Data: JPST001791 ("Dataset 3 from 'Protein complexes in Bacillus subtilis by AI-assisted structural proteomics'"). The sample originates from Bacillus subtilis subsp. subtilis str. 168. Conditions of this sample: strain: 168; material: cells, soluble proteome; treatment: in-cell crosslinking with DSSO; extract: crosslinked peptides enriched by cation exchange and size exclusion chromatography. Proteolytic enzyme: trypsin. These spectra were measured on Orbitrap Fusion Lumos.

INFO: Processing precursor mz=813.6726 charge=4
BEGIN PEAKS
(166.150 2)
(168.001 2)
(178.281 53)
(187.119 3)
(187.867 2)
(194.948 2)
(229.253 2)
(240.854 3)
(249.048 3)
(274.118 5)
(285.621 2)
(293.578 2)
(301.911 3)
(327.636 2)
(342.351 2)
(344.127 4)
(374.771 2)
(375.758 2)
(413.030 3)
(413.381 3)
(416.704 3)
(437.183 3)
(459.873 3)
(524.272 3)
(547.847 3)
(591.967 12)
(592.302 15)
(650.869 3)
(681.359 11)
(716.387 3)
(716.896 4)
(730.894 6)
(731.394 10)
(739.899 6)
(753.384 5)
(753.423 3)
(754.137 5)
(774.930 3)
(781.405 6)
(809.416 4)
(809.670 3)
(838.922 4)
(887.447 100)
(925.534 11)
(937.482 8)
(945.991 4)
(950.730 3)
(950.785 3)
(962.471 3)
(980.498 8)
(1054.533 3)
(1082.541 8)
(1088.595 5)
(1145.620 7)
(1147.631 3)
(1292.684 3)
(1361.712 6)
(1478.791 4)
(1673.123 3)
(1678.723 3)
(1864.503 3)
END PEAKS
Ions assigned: 781.405 [y14^2] | 838.922 [y15^2] | 887.447 [y16^2] | 591.967 [y16^3] | 980.498 [y18^2] | 1082.541 [y20^2] | 925.534 [b9] | 1088.595 [b10] | 1145.620 [b11] | 1292.684 [b12] | 1478.791 [b14] | 739.899 [b14^2] | 1361.712 [b13-H2O] | 681.359 [b13-H2O^2] | 730.894 [b14-H2O^2] | 809.416 [prec-NH3^4] | 344.127 [int PDM] | 592.302 [y16^3 isotope] | 731.394 [b14-H2O^2 isotope] | 809.670 [prec-NH3^4 isotope]
Possible peptides:
1) KVGLIDADIYGFSVPDMMGITVRPTIEGEK (60%)
Neutral mass: 3250.661 Da